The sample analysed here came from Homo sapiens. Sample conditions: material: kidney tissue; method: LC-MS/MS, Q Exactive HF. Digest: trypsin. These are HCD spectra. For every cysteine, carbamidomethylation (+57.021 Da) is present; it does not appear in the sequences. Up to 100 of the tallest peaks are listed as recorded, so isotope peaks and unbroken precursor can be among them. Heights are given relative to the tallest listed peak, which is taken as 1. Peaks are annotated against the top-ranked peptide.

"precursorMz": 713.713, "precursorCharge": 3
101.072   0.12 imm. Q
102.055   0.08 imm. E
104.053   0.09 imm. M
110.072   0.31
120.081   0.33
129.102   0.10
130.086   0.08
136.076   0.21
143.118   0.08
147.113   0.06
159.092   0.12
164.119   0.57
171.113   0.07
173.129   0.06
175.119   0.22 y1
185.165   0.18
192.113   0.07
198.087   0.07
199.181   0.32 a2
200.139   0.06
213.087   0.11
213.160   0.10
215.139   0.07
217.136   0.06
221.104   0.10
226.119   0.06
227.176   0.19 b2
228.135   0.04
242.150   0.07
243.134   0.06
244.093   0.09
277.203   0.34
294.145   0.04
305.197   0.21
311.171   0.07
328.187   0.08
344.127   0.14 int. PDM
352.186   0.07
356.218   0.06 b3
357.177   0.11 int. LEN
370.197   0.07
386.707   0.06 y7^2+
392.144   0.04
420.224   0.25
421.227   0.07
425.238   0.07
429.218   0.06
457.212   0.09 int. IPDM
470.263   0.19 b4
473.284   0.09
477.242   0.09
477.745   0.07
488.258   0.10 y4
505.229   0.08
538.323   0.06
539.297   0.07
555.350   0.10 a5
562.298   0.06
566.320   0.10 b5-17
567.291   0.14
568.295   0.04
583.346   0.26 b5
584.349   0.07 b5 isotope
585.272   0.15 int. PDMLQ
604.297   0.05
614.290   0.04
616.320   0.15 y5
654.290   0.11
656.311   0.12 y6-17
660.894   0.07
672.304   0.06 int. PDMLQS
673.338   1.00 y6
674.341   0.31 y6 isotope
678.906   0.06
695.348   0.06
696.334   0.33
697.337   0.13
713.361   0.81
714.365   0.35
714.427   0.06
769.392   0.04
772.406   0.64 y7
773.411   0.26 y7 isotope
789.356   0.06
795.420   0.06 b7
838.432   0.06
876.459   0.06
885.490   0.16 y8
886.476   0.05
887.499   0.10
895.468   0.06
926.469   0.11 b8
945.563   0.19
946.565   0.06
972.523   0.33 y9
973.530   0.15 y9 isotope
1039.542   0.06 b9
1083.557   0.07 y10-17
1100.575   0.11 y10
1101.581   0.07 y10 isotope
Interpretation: LLENIPDMLQSLVGQQNAR
Match probability: 99%
Elemental formula: C91H155N27O30S | Intensity explained: 43% | Bond coverage: 14 of 18 | Order not fixed by the main ion series: P6-D7, Q16-A18